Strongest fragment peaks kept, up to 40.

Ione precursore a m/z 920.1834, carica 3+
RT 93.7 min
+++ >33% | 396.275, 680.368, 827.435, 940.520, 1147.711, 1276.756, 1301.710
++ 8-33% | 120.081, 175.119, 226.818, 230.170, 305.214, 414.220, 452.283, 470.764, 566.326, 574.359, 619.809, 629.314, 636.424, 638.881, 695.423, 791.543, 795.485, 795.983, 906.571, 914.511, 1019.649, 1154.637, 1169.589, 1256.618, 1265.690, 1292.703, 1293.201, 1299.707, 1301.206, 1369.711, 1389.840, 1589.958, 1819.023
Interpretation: (tmtpro)-FNNFINDSLLEGAIDALK(tmtpro)R
P(correct): 99%
Modified residues: a TMTpro tag on the N-terminus and a TMTpro tag on K18
Formula: C112[13C]14H202N28[15N]4O36
Calculated monoisotopic mass: 2757.5311 Da
Precursor error: -1.0 ppm
Intensity explained: 67%
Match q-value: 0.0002
Annotation: 396.275: y4^2+; 827.435: b4; 1147.711: y8; 680.368: b3; 940.520: b5; 1276.756: y9; 791.543: y4; 452.283: b1; 574.359: y8^2+; 1169.589: b7; 1389.840: y10; 795.983: y12^2+ 13C; 914.511: parent-NH3^3+; 566.326: b2; 906.571: y5; 1256.618: b8; 795.485: y12^2+; 305.214: intact tag; 1589.958: y12; 1019.649: y6; 638.881: y9^2+; 1819.023: y14; 175.119: y1; 695.423: y10^2+; 120.081: imm. F; 1369.711: b9

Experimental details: The proteins underwent trypsin digestion. The spectra were recorded on Orbitrap Fusion Lumos.